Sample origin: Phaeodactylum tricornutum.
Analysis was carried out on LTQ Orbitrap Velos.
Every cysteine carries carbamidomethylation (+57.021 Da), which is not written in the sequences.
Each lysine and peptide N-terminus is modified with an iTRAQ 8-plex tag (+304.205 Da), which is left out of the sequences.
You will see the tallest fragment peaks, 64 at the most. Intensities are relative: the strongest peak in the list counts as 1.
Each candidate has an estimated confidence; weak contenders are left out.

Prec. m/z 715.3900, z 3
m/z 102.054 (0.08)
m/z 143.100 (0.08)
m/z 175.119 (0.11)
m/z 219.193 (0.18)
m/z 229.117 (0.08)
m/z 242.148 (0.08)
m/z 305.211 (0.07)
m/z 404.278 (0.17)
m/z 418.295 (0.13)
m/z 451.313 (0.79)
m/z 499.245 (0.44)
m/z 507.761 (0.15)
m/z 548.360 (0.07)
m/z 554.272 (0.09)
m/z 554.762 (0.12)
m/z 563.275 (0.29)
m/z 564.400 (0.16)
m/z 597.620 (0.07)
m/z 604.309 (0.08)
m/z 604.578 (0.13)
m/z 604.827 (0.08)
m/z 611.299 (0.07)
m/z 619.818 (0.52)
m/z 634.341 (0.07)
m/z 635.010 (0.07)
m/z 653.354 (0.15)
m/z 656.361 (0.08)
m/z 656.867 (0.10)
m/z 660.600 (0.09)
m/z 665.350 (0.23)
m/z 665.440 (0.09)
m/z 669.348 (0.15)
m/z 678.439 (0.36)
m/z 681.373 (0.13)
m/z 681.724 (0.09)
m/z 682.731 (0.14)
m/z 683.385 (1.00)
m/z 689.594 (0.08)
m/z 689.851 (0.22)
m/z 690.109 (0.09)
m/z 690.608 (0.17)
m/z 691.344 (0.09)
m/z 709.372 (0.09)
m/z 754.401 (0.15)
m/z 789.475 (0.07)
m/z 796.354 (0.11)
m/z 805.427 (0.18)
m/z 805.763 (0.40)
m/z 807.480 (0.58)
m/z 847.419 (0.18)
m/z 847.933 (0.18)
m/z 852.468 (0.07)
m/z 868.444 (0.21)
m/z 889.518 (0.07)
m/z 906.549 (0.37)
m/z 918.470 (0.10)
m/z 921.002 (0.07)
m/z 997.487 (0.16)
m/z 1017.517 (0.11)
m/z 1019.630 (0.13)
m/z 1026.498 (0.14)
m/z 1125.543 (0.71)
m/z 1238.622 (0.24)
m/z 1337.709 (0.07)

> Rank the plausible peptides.
SNFTNEQLVENLK - 90%

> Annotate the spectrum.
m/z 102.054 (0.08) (imm(E))
m/z 143.100 (0.08) (unassigned)
m/z 175.119 (0.11) (unassigned)
m/z 219.193 (0.18) (unassigned)
m/z 229.117 (0.08) (unassigned)
m/z 242.148 (0.08) (unassigned)
m/z 305.211 (0.07) (tag ion)
m/z 404.278 (0.17) (unassigned)
m/z 418.295 (0.13) (unassigned)
m/z 451.313 (0.79) (y1)
m/z 499.245 (0.44) (unassigned)
m/z 507.761 (0.15) (unassigned)
m/z 548.360 (0.07) (unassigned)
m/z 554.272 (0.09) (unassigned)
m/z 554.762 (0.12) (unassigned)
m/z 563.275 (0.29) (unassigned)
m/z 564.400 (0.16) (y2)
m/z 597.620 (0.07) (unassigned)
m/z 604.309 (0.08) (unassigned)
m/z 604.578 (0.13) (unassigned)
m/z 604.827 (0.08) (unassigned)
m/z 611.299 (0.07) (unassigned)
m/z 619.818 (0.52) (unassigned)
m/z 634.341 (0.07) (unassigned)
m/z 635.010 (0.07) (unassigned)
m/z 653.354 (0.15) (b3)
m/z 656.361 (0.08) (unassigned)
m/z 656.867 (0.10) (unassigned)
m/z 660.600 (0.09) (unassigned)
m/z 665.350 (0.23) (unassigned)
m/z 665.440 (0.09) (unassigned)
m/z 669.348 (0.15) (unassigned)
m/z 678.439 (0.36) (y3)
m/z 681.373 (0.13) (unassigned)
m/z 681.724 (0.09) (unassigned)
m/z 682.731 (0.14) (unassigned)
m/z 683.385 (1.00) (unassigned)
m/z 689.594 (0.08) (unassigned)
m/z 689.851 (0.22) (unassigned)
m/z 690.109 (0.09) (unassigned)
m/z 690.608 (0.17) (unassigned)
m/z 691.344 (0.09) (unassigned)
m/z 709.372 (0.09) (unassigned)
m/z 754.401 (0.15) (b4)
m/z 789.475 (0.07) (y4-H2O)
m/z 796.354 (0.11) (unassigned)
m/z 805.427 (0.18) (unassigned)
m/z 805.763 (0.40) (unassigned)
m/z 807.480 (0.58) (y4)
m/z 847.419 (0.18) (unassigned)
m/z 847.933 (0.18) (unassigned)
m/z 852.468 (0.07) (unassigned)
m/z 868.444 (0.21) (b5)
m/z 889.518 (0.07) (y5-NH3)
m/z 906.549 (0.37) (y5)
m/z 918.470 (0.10) (unassigned)
m/z 921.002 (0.07) (unassigned)
m/z 997.487 (0.16) (b6)
m/z 1017.517 (0.11) (unassigned)
m/z 1019.630 (0.13) (y6)
m/z 1026.498 (0.14) (unassigned)
m/z 1125.543 (0.71) (b7)
m/z 1238.622 (0.24) (b8)
m/z 1337.709 (0.07) (b9)

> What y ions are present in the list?
y1, y2, y3, y4, y5 and y6.

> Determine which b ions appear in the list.
b3, b4, b5, b6, b7, b8 and b9.